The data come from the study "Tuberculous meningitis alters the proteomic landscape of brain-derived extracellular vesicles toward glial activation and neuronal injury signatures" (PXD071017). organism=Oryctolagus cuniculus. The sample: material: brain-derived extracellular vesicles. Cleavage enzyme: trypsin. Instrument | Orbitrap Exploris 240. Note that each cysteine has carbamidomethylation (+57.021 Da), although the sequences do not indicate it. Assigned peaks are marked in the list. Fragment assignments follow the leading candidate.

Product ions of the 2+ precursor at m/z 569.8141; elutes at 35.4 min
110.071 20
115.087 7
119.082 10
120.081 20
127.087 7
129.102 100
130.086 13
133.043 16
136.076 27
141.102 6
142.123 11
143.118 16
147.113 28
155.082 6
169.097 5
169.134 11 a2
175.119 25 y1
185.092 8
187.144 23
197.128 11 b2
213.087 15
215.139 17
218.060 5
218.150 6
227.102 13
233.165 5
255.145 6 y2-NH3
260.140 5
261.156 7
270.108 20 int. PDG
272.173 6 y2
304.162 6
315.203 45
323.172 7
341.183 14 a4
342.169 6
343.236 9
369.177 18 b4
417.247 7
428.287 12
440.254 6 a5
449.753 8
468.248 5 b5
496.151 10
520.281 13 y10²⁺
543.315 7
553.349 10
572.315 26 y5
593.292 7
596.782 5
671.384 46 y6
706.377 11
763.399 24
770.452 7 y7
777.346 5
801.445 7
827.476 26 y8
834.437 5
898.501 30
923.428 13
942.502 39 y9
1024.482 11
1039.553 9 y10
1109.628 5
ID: VPDGVVSVNPR
Chance of being right: 99%
PTMs: none | Molecular formula: C49H83N15O16 | Calculated monoisotopic mass: 1137.6142 Da | Mass error: -0.5 ppm | Explained intensity: 31% | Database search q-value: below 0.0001 | Source protein: Calsyntenin-1 (CLSTN1, A0A5F9CJE1) | Protein positions: 342-352 | Organism: Oryctolagus cuniculus | Stretches of unproven order: S7-N9
Likely co-fragmented peptide: ITCGYDLPAK, 2+, precursor 569.29. Ions: y1 at 147.113, b2 at 215.139, y2 at 218.150, y3 at 315.203, y4 at 428.287, y5 at 543.315, y6 at 706.377, y7 at 763.399, y8 at 923.428, y9 at 1024.482